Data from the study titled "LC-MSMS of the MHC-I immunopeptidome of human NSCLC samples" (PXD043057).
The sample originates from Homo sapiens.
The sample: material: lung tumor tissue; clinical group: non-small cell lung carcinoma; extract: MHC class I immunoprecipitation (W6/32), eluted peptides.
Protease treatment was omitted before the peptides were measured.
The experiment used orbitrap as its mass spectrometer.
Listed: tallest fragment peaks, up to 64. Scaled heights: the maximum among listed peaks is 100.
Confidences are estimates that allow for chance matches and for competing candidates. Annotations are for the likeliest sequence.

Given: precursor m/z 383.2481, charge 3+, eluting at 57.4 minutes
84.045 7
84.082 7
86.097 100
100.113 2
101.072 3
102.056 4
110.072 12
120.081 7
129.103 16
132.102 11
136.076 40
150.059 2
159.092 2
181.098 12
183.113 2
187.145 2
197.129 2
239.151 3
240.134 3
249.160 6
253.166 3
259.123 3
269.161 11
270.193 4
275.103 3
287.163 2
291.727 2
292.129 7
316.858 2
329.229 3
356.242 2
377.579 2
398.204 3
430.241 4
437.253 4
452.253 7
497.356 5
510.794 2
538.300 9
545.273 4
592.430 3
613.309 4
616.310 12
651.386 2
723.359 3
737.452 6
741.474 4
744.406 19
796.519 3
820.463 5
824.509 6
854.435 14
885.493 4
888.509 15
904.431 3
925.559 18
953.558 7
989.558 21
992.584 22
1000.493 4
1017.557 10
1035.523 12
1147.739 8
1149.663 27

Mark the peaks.
- 437.253: y3
- 538.300: y4
- 651.386: y5
- 270.193: b2
- 497.356: b4
- 356.242: b6++
- 253.166: b2-NH3
- 592.430: b5-H2O
- 377.579: prec-NH3+++
- 1147.739: prec
- 84.082: immonium K-NH3
- 86.097: immonium L/I
- 136.076: immonium Y

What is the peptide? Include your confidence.
LRVKLTVRY (99%)
Probable co-eluting peptide: IYQKAFEHL/3 at m/z 383.54, with y1 132.102, y2 269.161, y3 398.204, y4 545.273, y5 616.310, y6 744.406, y8 1035.523